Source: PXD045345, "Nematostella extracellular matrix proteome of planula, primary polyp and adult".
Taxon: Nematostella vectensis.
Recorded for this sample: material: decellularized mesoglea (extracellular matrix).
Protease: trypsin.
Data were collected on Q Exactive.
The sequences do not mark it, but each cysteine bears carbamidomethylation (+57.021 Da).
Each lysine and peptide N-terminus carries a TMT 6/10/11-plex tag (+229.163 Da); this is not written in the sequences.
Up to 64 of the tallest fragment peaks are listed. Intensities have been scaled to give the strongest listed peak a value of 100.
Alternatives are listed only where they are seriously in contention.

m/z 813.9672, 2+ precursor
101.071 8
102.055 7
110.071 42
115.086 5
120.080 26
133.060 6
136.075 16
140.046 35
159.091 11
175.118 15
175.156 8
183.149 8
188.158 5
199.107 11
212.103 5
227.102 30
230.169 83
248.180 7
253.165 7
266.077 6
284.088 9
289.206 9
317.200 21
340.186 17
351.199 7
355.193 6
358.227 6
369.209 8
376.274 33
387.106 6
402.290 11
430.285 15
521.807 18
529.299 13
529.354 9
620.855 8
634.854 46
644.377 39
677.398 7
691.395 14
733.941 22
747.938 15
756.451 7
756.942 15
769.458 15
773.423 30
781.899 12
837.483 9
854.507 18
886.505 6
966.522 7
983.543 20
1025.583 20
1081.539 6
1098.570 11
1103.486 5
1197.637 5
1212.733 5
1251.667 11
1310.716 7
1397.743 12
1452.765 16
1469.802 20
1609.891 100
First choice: SLVDELRPEIIN (very strong, 99%)
Theoretical neutral mass: 1625.9191 Da | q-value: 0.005 | Species: Nematostella vectensis | Peptide ends: one end was not made by the enzyme
Peak labels:
mz,ion
102.055,imm. E
133.060,y(1)
230.169,intact tag
289.206,a(1)
317.200,b(1)
340.186,internal PEI
402.290,a(2)
430.285,b(2)
521.807,b(7)^2+
529.354,b(3)
634.854,b(9)^2+
644.377,b(4)
691.395,b(10)^2+
747.938,b(11)^2+
773.423,b(5)
837.483,y(7)-NH3
854.507,y(7)
886.505,b(6)
966.522,y(8)-NH3
983.543,y(8)
1025.583,b(7)-NH3
1081.539,y(9)-NH3
1098.570,y(9)
1197.637,y(10)
1251.667,b(9)-NH3
1310.716,y(11)